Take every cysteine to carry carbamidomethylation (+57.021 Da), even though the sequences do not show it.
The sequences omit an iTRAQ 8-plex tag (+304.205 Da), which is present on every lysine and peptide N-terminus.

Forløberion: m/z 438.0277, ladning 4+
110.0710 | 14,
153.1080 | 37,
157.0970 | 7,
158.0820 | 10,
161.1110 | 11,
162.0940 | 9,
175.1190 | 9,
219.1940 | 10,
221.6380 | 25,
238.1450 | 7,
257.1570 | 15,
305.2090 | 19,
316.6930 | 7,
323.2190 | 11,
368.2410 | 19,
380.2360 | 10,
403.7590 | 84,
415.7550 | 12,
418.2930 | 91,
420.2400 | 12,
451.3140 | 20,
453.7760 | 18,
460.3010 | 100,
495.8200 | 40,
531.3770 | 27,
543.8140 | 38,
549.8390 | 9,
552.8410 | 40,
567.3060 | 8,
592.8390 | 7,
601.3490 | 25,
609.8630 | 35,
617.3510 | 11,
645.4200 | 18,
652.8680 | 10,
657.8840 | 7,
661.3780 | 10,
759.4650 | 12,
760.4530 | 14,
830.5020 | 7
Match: LLNNALAAGKR
Confidence in the match: 99%
Could also be: -
Theoretical neutral mass: 1748.0882 Da
Intensity explained: 61%
Backbone bonds with an ion: 8 of 10
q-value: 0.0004
From protein: Glutamyl-tRNA reductase (PTTT1_LOCUS26430, A0A8J9T4S7)
Location: 151-161
Species: Phaeodactylum tricornutum
Order taken from the database: A8-K10
Fragment annotation:
mz,ion
175.1190,y1+
368.2410,y4++
403.7590,y5++
460.3010,y6++
495.8200,y7++
552.8410,y8++
609.8630,y9++
418.2930,b1+
531.3770,b2+
645.4200,b3+
759.4650,b4+
830.5020,b5+
601.3490,y9-NH3++
657.8840,y10-NH3++
305.2090,intact tag

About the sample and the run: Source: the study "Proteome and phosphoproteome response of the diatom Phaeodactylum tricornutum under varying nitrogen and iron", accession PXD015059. The sample comes from Phaeodactylum tricornutum. enzyme=trypsin. Instrument | LTQ Orbitrap Velos.